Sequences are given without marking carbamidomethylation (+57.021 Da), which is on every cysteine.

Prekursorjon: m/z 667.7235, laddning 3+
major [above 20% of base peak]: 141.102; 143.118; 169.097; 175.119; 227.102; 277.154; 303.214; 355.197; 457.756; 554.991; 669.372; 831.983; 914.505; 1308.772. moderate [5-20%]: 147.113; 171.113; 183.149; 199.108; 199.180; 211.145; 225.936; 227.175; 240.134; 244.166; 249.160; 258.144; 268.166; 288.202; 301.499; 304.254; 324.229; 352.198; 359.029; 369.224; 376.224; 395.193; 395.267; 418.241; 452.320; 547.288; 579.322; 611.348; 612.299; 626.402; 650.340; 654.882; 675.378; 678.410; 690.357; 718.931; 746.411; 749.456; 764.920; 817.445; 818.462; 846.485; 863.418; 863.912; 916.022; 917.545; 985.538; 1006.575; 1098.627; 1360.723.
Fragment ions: 175.119 (y_1 +R) | 303.214 (y_2 +K) | 418.241 (y_3 +D) | 547.288 (y_4 +E) | 675.378 (y_5 +K) | 746.411 (y_6 +A) | 817.445 (y_7 +A) | 914.505 (y_8 +P) | 457.756 (y_8²⁺) | 985.538 (y_9 +A) | 1098.627 (y_10 +L) | 1308.772 (y_12 +PL) | 654.882 (y_12²⁺) | 718.931 (y_13²⁺ +K) | 831.983 (y_15²⁺ +PE) | 916.022 (y_17²⁺ +PA) | 171.113 (b_2 +GL) | 268.166 (b_3 +P) | 143.118 (a_2) | 141.102 (internal PA-CO) | 169.097 (internal PA) | 183.149 (internal LP-CO) | 199.108 (internal PE-CO) | 199.180 (internal LL-CO) | 211.145 (internal LP) | 227.102 (internal PE) | 227.175 (internal LL) | 240.134 (internal APA) | 258.144 (internal EK) | 324.229 (internal PLL) | 355.197 (internal PEK) | 395.193 (internal PAPE) | 395.267 (internal PLLA) | 452.320 (internal KPLL) | 612.299 (internal PAAKED)
Sequence: GLPAPEKPLLAPAAKEDKR [0.99]
PTMs: none | Molecular formula: C90H153N25O26 | Calculated mass: 2000.1419 Da | Protein match: Small ribosomal subunit protein bS16 (rpsP, A0ABY6ICD4) | Measured neutral mass: 2000.149 Da | Order not fixed by the main ion series: G1-L2, P5-E6, P8-L9

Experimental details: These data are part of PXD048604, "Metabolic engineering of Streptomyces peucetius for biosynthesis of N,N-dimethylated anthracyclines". Organism of origin: Streptomyces peucetius subsp. caesius. The digestion used trypsin. Acquisition details: instrument Q Exactive HF, fragmentation HCD.